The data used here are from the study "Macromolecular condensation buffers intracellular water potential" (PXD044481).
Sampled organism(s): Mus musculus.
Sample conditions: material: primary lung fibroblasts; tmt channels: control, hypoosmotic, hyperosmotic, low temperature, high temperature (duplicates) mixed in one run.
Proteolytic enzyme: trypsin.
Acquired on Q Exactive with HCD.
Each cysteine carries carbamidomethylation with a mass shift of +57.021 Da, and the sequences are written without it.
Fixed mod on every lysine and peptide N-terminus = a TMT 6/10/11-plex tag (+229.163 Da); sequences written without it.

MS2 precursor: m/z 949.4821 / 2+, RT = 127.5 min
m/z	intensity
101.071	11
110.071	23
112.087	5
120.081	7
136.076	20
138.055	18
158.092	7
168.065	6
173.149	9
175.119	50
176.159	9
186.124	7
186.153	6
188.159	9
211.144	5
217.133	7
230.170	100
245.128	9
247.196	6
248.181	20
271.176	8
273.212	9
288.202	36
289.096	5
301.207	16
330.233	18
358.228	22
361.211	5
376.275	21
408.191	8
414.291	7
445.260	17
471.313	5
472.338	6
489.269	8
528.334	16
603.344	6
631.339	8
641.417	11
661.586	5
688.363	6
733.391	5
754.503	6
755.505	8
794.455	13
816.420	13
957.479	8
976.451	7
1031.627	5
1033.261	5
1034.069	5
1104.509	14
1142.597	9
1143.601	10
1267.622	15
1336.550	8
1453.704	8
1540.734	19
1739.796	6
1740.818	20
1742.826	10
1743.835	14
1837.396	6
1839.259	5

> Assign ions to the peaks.
175.119 y1 +R, 288.202 y2 +L, 794.455 y6, 1267.622 y10, 1453.704 y11 +W, 1540.734 y12 +S, 358.228 b1 +Q, 445.260 b2 +S, 631.339 b3 +W, 688.363 b4 +G, 816.420 b5 +Q, 976.451 b6 +C, 1104.509 b7 +Q, 158.092 y1-NH3, 271.176 y2-NH3, 330.233 a1, 603.344 a3, 408.191 int(PFY), 101.071 Imm-Q, 112.087 Imm-R-NH3, 120.081 Imm-F, 136.076 Imm-Y, 230.170 cleaved tag

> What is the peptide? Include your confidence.
QSWGQCQPFYVLR
Confidence in the match: very high, 99%

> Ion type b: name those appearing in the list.
b1, b2, b3, b4, b5, b6 and b7.

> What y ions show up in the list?
y1, y2, y6, y10, y11 and y12.